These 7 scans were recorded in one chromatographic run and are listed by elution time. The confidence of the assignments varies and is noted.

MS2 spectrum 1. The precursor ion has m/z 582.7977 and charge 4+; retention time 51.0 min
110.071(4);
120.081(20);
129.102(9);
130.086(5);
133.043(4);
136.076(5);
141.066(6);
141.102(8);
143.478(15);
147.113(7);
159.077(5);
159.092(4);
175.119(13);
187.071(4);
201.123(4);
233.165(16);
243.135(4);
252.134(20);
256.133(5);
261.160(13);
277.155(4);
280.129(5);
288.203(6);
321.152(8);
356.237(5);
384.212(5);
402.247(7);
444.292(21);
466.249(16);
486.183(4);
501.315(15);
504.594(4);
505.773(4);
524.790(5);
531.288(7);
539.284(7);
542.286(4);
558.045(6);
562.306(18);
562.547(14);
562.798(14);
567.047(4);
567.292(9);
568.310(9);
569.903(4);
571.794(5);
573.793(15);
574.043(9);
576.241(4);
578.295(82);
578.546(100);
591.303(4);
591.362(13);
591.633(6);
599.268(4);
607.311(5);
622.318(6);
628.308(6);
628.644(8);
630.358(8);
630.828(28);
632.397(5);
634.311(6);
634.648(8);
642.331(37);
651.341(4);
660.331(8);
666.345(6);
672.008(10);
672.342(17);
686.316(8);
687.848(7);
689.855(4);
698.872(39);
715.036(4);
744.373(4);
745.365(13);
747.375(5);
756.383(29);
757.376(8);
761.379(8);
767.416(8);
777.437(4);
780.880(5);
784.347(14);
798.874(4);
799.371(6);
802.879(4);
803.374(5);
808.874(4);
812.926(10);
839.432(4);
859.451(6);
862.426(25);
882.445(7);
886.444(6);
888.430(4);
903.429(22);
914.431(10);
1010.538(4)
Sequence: (+57.02)-EKIEM(+15.99)LDLC(+57.02)LKDHEVNIR (prob. 35%); else EK(+57.02)IEM(+15.99)LDLC(+57.02)LKDHEVNIR (prob. 25%); else E(+57.02)KIEM(+15.99)LDLC(+57.02)LKDHEVNIR (prob. 20%); else EKIE(+57.02)M(+15.99)LDLC(+57.02)LKDHEVNIR (prob. 5%)
Assignments under the best match:
175.119  y1 +R
288.203  y2 +I
402.247  y3 +N
501.315  y4 +V
630.358  y5 +E
767.416  y6 +H
384.212  y6++
882.445  y7 +D
1010.538  y8 +K
505.773  y8++
642.331  y10++ +C(+57.02)L
698.872  y11++ +L
466.249  y11+++
756.383  y12++ +D
504.594  y12+++
812.926  y13++ +L
542.286  y13+++
886.444  y14++ +M(+15.99)
591.303  y14+++
634.311  y15+++ +E
672.008  y16+++ +I
187.071  b1 +(+57.02)-E
914.431  b14++
747.375  y12-H2O++
539.284  b4-H2O
686.316  b5-H2O
159.077  a1
578.295  precursor-H2O++++
578.546  precursor-NH3++++
243.135  internal IE
110.071  immonium H
133.043  immonium C(cam)
591.633  y14+++ 13C
634.648  y15+++ 13C
672.342  y16+++ 13C

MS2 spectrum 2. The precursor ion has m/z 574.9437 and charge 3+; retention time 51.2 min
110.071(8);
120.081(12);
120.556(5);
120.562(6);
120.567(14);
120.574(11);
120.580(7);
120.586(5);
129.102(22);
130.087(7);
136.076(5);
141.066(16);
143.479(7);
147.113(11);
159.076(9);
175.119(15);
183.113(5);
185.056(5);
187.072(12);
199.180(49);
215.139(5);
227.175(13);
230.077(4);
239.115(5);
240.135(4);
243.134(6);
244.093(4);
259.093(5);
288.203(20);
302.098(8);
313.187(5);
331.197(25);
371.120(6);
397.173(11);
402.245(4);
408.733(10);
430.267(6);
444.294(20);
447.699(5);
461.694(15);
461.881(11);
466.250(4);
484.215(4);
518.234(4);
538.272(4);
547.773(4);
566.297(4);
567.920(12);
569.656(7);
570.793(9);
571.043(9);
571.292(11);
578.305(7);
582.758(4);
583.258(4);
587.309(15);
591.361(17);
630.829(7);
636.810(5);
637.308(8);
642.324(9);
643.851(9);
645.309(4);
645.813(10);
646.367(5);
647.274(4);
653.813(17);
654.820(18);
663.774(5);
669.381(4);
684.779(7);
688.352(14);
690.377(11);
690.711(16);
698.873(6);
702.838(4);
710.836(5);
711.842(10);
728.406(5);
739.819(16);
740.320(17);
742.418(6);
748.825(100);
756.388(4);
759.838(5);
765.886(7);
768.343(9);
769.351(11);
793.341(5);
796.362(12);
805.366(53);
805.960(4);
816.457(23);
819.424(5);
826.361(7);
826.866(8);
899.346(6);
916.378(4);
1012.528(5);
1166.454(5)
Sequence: ILGLNEDEIEEVPSK with a potassium ion in place of a proton (+37.956 Da) (unlocalised) (prob. 90%)
Assignments:
147.113  y1 +K
331.197  y3 +PS
430.267  y4 +V
688.352  y6 +EE
663.774  y11++
748.825  y13++ +GL
805.366  y14++ +L
227.175  b2 +IL
793.341  b7
129.102  y1-H2O
130.087  y1-NH3
313.187  y3-H2O
739.819  y13-H2O++
740.320  y13-NH3++
796.362  y14-H2O++
199.180  a2

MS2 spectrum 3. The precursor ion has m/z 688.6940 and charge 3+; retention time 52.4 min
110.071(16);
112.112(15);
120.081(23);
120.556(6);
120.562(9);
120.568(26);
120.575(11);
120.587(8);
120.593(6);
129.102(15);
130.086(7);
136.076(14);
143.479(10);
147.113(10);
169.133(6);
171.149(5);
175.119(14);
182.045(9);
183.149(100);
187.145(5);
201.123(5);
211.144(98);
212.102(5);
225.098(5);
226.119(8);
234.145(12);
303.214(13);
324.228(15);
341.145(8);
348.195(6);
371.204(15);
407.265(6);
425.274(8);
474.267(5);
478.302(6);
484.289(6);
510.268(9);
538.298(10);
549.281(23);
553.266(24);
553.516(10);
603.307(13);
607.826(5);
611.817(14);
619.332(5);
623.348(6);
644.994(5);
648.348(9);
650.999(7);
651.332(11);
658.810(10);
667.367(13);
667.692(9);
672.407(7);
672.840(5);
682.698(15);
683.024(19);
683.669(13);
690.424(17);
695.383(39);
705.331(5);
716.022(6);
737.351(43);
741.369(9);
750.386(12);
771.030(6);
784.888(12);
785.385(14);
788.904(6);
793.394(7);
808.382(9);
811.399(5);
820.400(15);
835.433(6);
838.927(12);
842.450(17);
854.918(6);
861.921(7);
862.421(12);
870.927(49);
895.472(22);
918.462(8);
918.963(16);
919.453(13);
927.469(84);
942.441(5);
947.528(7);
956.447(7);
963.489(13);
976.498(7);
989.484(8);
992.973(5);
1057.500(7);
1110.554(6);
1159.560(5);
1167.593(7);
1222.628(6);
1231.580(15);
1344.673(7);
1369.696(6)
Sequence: (+26.02)-LALTASHINQM(+15.99)FPNIHSK (prob. 65%); else another sequence or form (prob. 35%)
Assignments:
147.113  y1 +K
234.145  y2 +S
371.204  y3 +H
484.289  y4 +I
695.383  y6 +PN
348.195  y6++
842.450  y7 +F
989.484  y8 +M(+15.99)
1231.580  y10 +NQ
1344.673  y11 +I
672.840  y11++
741.369  y12++ +H
784.888  y13++ +S
820.400  y14++ +A
870.927  y15++ +T
927.469  y16++ +L
211.144  b2 +(+26.02)-LA
324.228  b3 +L
425.274  b4 +T
947.528  b9
474.267  b9++
538.298  b10++ +Q
1222.628  b11 +M(+15.99)
611.817  b11++
1369.696  b12 +F
129.102  y1-H2O
130.086  y1-NH3
1167.593  y10-CH4SO
811.399  y14-H2O++
861.921  y15-H2O++
862.421  y15-NH3++
895.472  y16-CH4SO++
918.462  y16-H2O++
918.963  y16-NH3++
407.265  b4-H2O
478.302  b5-H2O
603.307  b11-NH3++
838.927  b15-NH3++
112.112  a1
183.149  a2
682.698  precursor-H2O+++
683.024  precursor-NH3+++
212.102  internal PN
225.098  internal SH
549.281  internal PNIHS
110.071  immonium H
120.081  immonium F
785.385  y13++ 13C

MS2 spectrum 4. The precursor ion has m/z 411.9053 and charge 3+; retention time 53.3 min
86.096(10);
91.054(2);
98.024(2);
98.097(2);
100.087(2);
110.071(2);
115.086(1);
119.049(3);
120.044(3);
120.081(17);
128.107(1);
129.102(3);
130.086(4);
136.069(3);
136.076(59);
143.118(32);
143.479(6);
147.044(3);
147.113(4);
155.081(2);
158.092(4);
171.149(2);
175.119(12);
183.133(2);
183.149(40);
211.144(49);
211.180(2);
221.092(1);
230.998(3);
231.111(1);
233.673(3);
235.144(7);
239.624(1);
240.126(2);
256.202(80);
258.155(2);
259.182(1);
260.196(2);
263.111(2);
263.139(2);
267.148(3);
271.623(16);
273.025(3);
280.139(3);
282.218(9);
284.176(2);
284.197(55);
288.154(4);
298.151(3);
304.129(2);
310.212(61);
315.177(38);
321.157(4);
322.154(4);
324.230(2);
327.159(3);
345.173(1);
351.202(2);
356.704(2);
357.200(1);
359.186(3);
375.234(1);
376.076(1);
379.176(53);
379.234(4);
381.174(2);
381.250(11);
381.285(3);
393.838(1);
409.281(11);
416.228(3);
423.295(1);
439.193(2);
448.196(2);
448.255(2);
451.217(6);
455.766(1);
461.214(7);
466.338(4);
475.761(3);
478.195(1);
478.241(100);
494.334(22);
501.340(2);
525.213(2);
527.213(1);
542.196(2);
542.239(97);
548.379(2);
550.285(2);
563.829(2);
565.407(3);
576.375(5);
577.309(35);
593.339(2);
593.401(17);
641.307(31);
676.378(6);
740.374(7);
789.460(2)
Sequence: (+57.02)-LLPIVVYGM(+15.99)R (prob. 55%); else another sequence or form (prob. 45%)
Assignments:
175.119  y1 +R
322.154  y2 +M(+15.99)
379.176  y3 +G
542.239  y4 +Y
271.623  y4++
641.307  y5 +V
321.157  y5++
740.374  y6 +V
475.761  y8++ +PI
284.197  b2 +(+57.02)-LL
381.250  b3 +P
494.334  b4 +I
593.401  b5 +V
158.092  y1-NH3
258.155  y2-CH4SO
315.177  y3-CH4SO
478.241  y4-CH4SO
525.213  y4-NH3
239.624  y4-CH4SO++
263.111  y4-NH3++
577.309  y5-CH4SO
676.378  y6-CH4SO
789.460  y7-CH4SO
143.118  a1
256.202  a2
466.338  a4
565.407  a5
183.149  internal LP-CO
211.144  internal LP
221.092  internal YG
235.144  internal VY-CO
263.139  internal VY
310.212  internal PIV
324.230  internal LPI
409.281  internal PIVV
423.295  internal LPIV
86.096  immonium L/I
136.076  immonium Y

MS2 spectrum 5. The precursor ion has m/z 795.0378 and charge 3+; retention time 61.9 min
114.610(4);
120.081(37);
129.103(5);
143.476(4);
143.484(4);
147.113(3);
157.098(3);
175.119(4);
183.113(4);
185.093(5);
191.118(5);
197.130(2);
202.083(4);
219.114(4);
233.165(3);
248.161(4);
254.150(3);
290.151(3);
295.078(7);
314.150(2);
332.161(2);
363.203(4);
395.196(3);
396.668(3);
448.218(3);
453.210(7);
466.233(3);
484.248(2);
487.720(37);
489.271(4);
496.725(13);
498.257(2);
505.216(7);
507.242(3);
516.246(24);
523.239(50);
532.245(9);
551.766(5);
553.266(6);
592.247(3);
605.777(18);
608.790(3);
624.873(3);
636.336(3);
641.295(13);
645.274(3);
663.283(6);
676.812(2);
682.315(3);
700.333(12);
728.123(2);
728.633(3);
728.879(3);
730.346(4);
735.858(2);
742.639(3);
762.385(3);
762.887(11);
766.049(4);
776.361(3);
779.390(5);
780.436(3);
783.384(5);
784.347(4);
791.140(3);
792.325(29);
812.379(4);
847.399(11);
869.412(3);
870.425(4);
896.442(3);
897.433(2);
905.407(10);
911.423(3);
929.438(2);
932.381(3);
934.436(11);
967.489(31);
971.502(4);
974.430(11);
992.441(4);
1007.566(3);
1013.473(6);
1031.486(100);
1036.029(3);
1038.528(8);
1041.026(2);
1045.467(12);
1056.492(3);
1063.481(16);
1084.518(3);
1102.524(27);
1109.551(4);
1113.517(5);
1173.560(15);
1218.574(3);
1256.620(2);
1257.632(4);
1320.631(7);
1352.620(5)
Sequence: M(+31.99)MPLSAEISAFAAPSFFSAM(+15.99)TK (prob. 80%); else MM(+31.99)PLSAEISAFAAPSFFSAM(+15.99)TK (prob. 10%)
Assignments under the best match:
147.113  y1 +K
248.161  y2 +T
395.196  y3 +M(+15.99)
466.233  y4 +A
553.266  y5 +S
700.333  y6 +F
847.399  y7 +F
934.436  y8 +S
1031.486  y9 +P
516.246  y9++
1102.524  y10 +A
551.766  y10++
1173.560  y11 +A
1320.631  y12 +F
896.442  y17++
295.078  b2 +M(+31.99)M
505.216  b4 +PL
592.247  b5 +S
663.283  b6 +A
792.325  b7 +E
905.407  b8 +I
992.441  b9 +S
1063.481  b10 +A
1352.620  b13 +FAA
129.103  y1-H2O
448.218  y4-H2O
636.336  y6-CH4SO
967.489  y9-CH4SO
1013.473  y9-H2O
484.248  y9-CH4SO++
507.242  y9-H2O++
1038.528  y10-CH4SO
1084.518  y10-H2O
645.274  b6-H2O
974.430  b9-H2O
1045.467  b10-H2O
157.098  internal PS-CO
185.093  internal PS
191.118  internal AF-CO
219.114  internal AF
290.151  internal AFA
314.150  internal PSF-H2O
332.161  internal PSF
453.210  internal FFSA
498.257  internal PLSAE
120.081  immonium F

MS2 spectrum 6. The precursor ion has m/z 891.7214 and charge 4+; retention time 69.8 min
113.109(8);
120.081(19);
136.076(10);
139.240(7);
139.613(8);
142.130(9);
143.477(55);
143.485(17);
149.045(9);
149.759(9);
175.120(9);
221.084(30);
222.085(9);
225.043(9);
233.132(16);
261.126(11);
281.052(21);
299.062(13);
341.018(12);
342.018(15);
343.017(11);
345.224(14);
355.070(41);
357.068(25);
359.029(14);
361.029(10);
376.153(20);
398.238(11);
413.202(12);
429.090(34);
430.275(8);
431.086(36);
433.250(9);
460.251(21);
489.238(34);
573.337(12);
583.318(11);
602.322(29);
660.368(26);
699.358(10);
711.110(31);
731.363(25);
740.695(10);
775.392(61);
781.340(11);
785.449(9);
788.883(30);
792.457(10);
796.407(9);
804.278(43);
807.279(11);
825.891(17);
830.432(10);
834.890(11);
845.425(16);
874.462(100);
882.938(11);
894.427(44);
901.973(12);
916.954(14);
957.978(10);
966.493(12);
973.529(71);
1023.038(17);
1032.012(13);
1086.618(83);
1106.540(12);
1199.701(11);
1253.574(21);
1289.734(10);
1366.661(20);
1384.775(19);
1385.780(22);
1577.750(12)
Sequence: M(+15.99)IDLIEYPDFISNTILNAVGQILVVDSLDVAR selected as M+1 (prob. 50%); else M(+15.99)IDLIEYPDFISNTILN(+0.98)AVGQILVVDSLDVAR (prob. 35%); else M(+15.99)IDLIEYPDFISN(+0.98)TILNAVGQILVVDSLDVAR (prob. 10%)
Assignments under the best match:
175.120  y1 +R
345.224  y3 +VA
460.251  y4 +D
573.337  y5 +L
660.368  y6 +S
775.392  y7 +D
874.462  y8 +V
973.529  y9 +V
1086.618  y10 +L
1199.701  y11 +I
1384.775  y13 +GQ
261.126  b2 +M(+15.99)I
376.153  b3 +D
489.238  b4 +L
602.322  b5 +I
731.363  b6 +E
894.427  b7 +Y
1253.574  b10 +PDF
1366.661  b11 +I
830.432  b7-CH4SO
233.132  a2
398.238  internal LNAV
120.081  immonium F
136.076  immonium Y
1385.780  y13 13C

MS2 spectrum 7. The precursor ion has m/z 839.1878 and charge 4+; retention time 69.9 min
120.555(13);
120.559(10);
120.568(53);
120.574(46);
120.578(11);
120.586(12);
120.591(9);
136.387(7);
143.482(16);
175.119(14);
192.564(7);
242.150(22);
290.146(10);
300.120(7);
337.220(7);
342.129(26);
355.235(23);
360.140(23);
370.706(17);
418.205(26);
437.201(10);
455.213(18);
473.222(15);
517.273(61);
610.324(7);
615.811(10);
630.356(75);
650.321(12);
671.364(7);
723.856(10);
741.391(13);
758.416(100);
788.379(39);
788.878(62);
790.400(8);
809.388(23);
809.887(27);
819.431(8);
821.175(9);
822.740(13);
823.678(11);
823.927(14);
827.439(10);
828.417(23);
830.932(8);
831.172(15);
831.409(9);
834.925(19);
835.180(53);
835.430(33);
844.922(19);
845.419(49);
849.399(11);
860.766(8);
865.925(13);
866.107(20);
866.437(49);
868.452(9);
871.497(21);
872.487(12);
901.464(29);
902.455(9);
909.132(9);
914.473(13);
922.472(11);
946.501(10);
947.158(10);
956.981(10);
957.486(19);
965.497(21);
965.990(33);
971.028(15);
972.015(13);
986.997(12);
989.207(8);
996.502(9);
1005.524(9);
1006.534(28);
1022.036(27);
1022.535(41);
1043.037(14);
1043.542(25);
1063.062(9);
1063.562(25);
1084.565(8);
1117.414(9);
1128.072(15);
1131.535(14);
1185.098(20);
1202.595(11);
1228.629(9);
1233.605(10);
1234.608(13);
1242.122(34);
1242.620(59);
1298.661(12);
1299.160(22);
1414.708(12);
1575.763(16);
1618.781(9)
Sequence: (+57.02)-M(+15.99)GETVRPSSIVSFLLHIANENNLQIVQDR (prob. 35%); else M(+15.99)GE(+57.02)TVRPSSIVSFLLHIANENNLQIVQDR (prob. 20%); else another sequence or form (prob. 45%)
Assignments under the best match:
175.119  y1 +R
290.146  y2 +D
418.205  y3 +Q
517.273  y4 +V
630.356  y5 +I
758.416  y6 +Q
871.497  y7 +L
1228.629  y10 +ENN
1131.535  b10
615.811  b11++ +V
914.473  b16++
1006.534  b18++ +IA
671.364  b18+++
1063.562  b19++ +N
1128.072  b20++ +E
1185.098  b21++ +N
790.400  b21+++
1242.122  b22++ +N
828.417  b22+++
1298.661  b23++ +L
866.107  b23+++
946.501  b25+++ +QI
741.391  y6-NH3
370.706  y6-H2O++
650.321  b12-H2O++
723.856  b13-H2O++
1233.605  b22-NH3++
834.925  precursor-NH3++++
355.235  internal LQI
835.180  precursor-NH3++++ 13C
835.430  precursor-NH3++++ 13C2
866.437  b23+++ 13C
1242.620  b22++ 13C
1299.160  b23++ 13C

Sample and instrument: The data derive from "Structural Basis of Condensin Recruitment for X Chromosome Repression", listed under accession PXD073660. The sample analysed here came from Caenorhabditis elegans. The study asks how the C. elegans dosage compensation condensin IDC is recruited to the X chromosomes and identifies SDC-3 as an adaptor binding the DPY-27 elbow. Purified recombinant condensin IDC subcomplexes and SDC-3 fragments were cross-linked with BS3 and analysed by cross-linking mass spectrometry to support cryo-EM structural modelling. The sample: treatment: BS3 cross-linking; dose: 0.5 mM BS3; extract: in-gel trypsin digest of cross-linked bands. Protein cleavage by trypsin. The measurements were made on Orbitrap Ascend.